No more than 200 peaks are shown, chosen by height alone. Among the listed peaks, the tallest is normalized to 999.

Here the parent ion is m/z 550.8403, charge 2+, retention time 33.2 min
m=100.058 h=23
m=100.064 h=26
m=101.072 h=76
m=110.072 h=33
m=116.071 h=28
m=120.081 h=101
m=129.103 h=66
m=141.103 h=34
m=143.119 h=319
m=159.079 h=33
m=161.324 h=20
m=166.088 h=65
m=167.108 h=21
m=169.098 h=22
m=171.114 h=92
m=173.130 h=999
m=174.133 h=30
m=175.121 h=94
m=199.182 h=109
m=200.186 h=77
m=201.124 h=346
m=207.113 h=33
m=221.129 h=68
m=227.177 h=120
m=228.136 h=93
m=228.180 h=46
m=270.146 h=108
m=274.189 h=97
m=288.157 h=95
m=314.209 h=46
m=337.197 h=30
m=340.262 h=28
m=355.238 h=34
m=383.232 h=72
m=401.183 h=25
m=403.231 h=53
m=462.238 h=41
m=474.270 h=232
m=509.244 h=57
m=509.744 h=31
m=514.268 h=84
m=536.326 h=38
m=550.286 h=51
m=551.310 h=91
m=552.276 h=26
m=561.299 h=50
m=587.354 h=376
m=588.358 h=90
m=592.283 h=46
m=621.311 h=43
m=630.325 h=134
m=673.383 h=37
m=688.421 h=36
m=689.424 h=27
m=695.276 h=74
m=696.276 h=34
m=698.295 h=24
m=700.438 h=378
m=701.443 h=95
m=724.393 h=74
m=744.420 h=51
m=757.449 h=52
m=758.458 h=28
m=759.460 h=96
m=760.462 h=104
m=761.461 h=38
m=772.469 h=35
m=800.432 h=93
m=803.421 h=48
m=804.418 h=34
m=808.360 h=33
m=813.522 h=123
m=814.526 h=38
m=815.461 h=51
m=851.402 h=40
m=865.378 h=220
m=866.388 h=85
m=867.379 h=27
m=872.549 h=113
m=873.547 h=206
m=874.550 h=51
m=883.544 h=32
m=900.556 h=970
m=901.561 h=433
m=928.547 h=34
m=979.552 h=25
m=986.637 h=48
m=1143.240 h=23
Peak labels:
y1: 175.121
y2: 274.189
y3: 403.231
y4: 474.270
y5: 587.354
y6: 700.438
y7: 813.522
y8: 900.556
b2: 201.124
b3: 288.157
b3-H2O: 270.146
b4-H2O: 383.232
a2: 173.130
int LL-CO: 199.182
int LL: 227.177
int SLL: 314.209
int LLL: 340.262
a2 iso1: 174.133
int LL iso1: 228.180
y5 iso1: 588.358
y6 iso1: 701.443
y7 iso1: 814.526
y8 iso1: 901.561
Top candidate: TVSLLLAEVR (0.99)
Calculated mass: 1099.6601 Da
Share of listed intensity explained: 56%
Backbone bonds with an ion: 8 of 9
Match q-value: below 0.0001
From protein: maltose alpha-D-glucosyltransferase (treS, A0A4P6HHD8)
Residues: 609-618
Observed mass: 1099.666 Da
Order taken from the database: T1-V2
Probable co-eluting peptide: REDIPILAAHFLTR (3+, m/z 551.32): b3 401.183, b4 514.268, y5 673.383, y6 744.420, y7 815.461, y8 928.547

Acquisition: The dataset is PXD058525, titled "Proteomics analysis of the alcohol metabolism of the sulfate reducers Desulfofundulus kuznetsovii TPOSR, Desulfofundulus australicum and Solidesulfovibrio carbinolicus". Sample details: material: cells; genotype: wild type; treatment: electron donor: methanol; dose: 20 mM; medium: sulfate basal medium with cobalt and vitamin B12; time: mid-exponential phase. The proteins were cleaved with trypsin. MS/MS on Orbitrap Exploris 480, fragmentation by HCD.